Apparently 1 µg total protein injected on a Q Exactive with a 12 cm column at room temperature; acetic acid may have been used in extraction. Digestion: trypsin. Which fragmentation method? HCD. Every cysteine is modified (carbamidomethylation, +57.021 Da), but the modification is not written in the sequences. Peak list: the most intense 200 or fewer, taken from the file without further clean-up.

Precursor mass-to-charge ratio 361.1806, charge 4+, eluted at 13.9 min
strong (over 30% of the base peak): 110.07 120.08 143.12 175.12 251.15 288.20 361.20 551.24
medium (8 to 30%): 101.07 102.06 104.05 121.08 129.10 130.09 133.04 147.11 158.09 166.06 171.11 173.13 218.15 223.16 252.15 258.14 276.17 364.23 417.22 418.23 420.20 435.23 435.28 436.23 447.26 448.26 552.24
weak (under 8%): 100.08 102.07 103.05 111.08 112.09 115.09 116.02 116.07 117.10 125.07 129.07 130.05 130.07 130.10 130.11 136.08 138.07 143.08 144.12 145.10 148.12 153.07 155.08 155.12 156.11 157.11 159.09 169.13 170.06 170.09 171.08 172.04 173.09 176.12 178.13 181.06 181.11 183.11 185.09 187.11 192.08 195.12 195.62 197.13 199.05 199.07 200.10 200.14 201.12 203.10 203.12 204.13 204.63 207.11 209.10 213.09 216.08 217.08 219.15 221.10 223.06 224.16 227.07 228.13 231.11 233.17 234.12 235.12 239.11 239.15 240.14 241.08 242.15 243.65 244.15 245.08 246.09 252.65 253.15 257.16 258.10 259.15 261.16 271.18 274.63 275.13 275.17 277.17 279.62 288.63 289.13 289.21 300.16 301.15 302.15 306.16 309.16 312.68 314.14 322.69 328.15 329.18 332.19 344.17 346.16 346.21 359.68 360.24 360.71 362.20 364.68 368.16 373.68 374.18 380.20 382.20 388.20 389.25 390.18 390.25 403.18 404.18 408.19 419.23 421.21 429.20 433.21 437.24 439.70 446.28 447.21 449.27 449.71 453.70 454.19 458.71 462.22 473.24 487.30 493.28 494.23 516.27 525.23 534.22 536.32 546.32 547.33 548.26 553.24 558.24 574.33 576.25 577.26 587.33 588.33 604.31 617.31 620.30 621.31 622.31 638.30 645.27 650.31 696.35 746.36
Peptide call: AVAHHTECTFIR
Estimated confidence: near certain, 99%
Could also be: none close
Calculated mass: 1440.6932 Da | Precursor mass error: +0.1 ppm | Intensity explained: 36% | Backbone bonds with an ion: 8 of 11 | Measured neutral mass: 1440.693 Da | Stretches of unproven order: A1-V2, T9-F10
Peak assignments:
175.12	y1
288.20	y2
536.32	y4
696.35	y5
171.11	b2
242.15	b3
516.27	b5
617.31	b6
309.16	b6++
746.36	b7
373.68	b7++
453.70	b8++
157.11	y1-H2O
158.09	y1-NH3
271.18	y2-NH3
300.16	b6-H2O++
364.68	b7-H2O++
143.12	a2
346.16	internal-AHH
368.16	internal-HTE
102.06	immonium E
110.07	immonium H
112.09	immonium R-NH3
120.08	immonium F
133.04	immonium C(cam)
111.08	immonium H isotope
121.08	immonium F isotope
144.12	a2 isotope
176.12	y1 isotope
289.21	y2 isotope
374.18	b7++ isotope